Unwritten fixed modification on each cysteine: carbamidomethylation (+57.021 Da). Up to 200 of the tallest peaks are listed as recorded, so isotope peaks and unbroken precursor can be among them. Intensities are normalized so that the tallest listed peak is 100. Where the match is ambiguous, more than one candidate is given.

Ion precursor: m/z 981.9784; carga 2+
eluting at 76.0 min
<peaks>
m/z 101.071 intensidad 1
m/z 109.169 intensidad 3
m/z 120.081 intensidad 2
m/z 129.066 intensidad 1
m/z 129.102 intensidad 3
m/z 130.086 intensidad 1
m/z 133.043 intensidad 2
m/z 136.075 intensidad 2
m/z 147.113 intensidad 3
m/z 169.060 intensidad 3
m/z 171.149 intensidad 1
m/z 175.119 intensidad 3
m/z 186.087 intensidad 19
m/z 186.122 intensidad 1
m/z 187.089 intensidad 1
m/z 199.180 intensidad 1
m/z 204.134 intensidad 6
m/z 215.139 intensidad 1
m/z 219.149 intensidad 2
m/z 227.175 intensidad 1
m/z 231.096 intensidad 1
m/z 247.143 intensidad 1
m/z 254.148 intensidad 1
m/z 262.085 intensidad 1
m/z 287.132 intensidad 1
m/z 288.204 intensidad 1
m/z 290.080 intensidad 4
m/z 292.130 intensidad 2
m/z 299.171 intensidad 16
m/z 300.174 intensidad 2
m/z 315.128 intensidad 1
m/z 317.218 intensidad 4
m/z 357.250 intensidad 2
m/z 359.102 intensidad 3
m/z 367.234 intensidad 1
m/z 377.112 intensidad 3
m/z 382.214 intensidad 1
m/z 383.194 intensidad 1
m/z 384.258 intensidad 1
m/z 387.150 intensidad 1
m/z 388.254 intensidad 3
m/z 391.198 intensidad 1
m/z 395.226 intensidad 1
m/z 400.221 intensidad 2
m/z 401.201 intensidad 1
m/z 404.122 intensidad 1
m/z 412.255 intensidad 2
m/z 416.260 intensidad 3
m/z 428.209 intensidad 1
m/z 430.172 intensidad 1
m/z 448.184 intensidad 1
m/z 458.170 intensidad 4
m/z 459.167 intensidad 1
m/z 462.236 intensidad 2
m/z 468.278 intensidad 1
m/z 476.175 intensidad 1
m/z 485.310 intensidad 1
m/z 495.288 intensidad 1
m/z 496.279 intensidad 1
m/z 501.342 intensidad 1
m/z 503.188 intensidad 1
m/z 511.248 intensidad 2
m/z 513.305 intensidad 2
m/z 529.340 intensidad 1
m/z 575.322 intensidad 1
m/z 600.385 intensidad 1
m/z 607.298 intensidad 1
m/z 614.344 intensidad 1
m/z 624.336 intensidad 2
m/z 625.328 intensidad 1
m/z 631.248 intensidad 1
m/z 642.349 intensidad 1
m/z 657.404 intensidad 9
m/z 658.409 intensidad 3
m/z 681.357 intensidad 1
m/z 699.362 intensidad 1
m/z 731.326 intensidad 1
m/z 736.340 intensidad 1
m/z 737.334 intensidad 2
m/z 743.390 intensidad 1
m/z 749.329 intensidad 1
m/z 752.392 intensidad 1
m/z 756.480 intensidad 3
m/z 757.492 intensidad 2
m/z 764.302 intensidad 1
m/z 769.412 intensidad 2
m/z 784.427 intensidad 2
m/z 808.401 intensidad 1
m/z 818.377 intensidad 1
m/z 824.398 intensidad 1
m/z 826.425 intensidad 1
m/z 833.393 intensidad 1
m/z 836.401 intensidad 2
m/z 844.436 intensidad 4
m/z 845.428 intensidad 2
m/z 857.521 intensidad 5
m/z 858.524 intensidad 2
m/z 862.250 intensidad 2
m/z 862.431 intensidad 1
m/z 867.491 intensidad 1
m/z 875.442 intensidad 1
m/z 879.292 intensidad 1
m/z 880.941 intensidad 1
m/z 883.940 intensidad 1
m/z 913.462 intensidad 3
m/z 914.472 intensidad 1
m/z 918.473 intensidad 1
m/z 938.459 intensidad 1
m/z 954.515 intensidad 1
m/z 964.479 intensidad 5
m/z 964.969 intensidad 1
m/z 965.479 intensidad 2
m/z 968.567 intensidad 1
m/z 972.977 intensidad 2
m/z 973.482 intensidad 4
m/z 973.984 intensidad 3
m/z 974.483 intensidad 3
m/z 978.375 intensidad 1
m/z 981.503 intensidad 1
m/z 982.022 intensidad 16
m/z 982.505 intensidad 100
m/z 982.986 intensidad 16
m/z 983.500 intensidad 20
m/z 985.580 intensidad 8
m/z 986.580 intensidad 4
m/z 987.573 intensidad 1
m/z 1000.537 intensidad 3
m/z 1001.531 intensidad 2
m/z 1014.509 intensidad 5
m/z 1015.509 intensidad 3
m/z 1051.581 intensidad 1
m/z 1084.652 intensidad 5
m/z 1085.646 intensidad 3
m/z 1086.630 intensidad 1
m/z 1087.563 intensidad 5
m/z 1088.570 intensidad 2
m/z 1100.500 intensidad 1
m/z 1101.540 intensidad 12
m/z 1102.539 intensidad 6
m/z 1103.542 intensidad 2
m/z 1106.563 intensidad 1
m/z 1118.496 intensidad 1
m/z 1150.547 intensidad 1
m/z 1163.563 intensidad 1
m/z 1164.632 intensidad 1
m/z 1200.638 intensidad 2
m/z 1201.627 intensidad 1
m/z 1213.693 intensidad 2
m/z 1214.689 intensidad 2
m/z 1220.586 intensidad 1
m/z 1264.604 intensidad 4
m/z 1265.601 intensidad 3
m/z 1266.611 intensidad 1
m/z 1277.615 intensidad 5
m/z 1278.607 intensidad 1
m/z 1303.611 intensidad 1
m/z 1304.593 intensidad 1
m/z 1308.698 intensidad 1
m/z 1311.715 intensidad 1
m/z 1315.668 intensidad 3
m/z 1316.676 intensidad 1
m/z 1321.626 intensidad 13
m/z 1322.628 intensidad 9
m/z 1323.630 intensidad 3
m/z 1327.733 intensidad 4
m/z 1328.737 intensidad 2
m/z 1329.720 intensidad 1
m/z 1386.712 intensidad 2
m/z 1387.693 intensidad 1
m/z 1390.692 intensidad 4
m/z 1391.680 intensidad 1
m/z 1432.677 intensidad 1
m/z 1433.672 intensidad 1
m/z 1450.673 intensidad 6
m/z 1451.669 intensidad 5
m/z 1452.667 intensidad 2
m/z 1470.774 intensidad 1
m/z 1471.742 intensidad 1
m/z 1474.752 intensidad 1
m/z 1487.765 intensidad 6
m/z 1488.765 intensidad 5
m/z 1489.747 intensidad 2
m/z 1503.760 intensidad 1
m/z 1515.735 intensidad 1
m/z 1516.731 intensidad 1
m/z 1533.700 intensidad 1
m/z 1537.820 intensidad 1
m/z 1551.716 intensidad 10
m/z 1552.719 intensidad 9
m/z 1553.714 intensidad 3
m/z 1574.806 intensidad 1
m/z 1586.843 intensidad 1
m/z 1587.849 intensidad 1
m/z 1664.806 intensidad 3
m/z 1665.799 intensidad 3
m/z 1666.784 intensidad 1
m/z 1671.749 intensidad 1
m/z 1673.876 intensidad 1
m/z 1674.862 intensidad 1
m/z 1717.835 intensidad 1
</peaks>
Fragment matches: 175.119 is y1 | 288.204 is y2 | 416.260 is y4 | 529.340 is y5 | 600.385 is y6 | 657.404 is y7 | 756.480 is y8 | 857.521 is y9 | 985.580 is y10 | 1084.652 is y11 | 1213.693 is y12 | 1327.733 is y13 | 1487.765 is y14 | 1586.843 is y15 | 1673.876 is y16 | 290.080 is b2 | 377.112 is b3 | 476.175 is b4 | 879.292 is b7 | 978.375 is b8 | 968.567 is y10-17 | 359.102 is b3-18 | 458.170 is b4-18 | 133.043 is a1 | 262.085 is a2 | 448.184 is a4 | 972.977 is prec-18^2 | 299.171 is internal-GALG | 404.122 is internal-CNE | 101.071 is imm Q | 300.174 is internal-GALG 13C | 658.409 is y7 13C | 858.524 is y9 13C | 973.482 is prec-18^2 13C | 973.984 is prec-18^2 13C2 | 974.483 is prec-18^2 13C3 | 986.580 is y10 13C | 1085.646 is y11 13C | 1214.689 is y12 13C | 1328.737 is y13 13C | 1488.765 is y14 13C | 1587.849 is y15 13C
Proposed peptide: CESVCNEVQTVGALGAIR
ID confidence: 90%
Mods: only the fixed ones
Chemical formula: C79H135N25O29S2
Calculated mass: 1961.9299 Da
Precursor mass error: +6.3 ppm
Intensity explained: 22%
Cleavages seen: 15 of 17
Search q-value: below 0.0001
Precursor neutral mass: 1961.942 Da
Residues whose order the peaks leave open: C1-E2, G15-A16

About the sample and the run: Protease for the digest: trypsin. Setup: Orbitrap Exploris 480, HCD.